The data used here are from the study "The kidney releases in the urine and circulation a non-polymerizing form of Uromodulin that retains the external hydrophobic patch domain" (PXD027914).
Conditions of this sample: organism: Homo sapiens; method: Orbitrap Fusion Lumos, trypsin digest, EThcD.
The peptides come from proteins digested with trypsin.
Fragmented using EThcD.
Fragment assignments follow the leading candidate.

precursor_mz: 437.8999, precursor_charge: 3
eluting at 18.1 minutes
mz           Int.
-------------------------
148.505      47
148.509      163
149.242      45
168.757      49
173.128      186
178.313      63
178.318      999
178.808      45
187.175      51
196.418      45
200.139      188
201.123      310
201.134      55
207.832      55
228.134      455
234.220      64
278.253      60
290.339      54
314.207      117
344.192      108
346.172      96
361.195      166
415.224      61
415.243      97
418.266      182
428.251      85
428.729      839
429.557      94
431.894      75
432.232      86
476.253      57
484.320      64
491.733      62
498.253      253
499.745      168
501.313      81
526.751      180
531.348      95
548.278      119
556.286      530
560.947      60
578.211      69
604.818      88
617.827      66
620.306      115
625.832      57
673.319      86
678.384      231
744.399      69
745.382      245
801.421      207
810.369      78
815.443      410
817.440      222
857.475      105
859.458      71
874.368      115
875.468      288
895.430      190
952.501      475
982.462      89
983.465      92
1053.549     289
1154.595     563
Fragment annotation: a_2 173.128 | b_2 201.123 | b_3 314.207 | z_3 361.195 | c_4 418.266 | prec-H2O^3+ 431.894 | prec-H2O^3+ iso1 432.232 | z_8^2+ 491.733 | z_4 498.253 | y_8^2+ 499.745 | c_5 531.348 | z_9^2+ 548.278 | y_9^2+ 556.286 | z_10^2+ 604.818 | c_6 678.384 | c_7 815.443 | z_7 895.430 | c_8 952.501 | z_8 982.462 | z_8+H 983.465 | c_9 1053.549 | c_10 1154.595
Peptide candidates:
1. SLLSLM(+15.99)HHTTR | very high, 99%
Theoretical neutral mass: 1310.6765 Da | Precursor mass error: +1.0 ppm | Precursor neutral mass: 1310.678 Da | Residues the ladder does not order: none